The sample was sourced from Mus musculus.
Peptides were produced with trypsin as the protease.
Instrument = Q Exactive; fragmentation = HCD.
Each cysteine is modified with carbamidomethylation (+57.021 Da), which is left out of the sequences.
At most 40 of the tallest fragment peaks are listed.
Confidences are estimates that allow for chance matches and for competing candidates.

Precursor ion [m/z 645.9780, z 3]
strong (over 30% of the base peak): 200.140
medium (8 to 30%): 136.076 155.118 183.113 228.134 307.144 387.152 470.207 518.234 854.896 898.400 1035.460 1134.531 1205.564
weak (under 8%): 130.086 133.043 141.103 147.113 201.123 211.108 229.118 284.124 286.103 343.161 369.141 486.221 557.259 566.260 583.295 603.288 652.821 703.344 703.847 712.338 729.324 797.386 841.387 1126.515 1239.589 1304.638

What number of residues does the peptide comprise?
It contains 17 residues.

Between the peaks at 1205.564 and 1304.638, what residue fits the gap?
The two peaks differ by 99.074; this matches valine (V), residue mass 99.068.

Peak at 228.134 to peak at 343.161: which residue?
The residue matching the gap of 115.027 is aspartate (D), residue mass 115.027.

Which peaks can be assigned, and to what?
y1	147.113
y2	307.144
y3	470.207
y4	583.295
y5	712.338
y6	841.387
y7	898.400
y8	1035.460
y8++	518.234
y9	1134.531
y10	1205.564
y10++	603.288
y11	1304.638
y11++	652.821
y12++	703.344
y14++	797.386
y15++	854.896
b2	228.134
b3	343.161
y1-NH3	130.086
y4-NH3	566.260
b2-NH3	211.108
a2	200.140
internal TV-H2O	183.113
internal TV	201.123
internal LD	229.118
imm(C(cam))	133.043
imm(Y)	136.076
y12++ iso1	703.847

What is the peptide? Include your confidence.
NLDSTTVAVHGEEIYCK
Match confidence: 0.99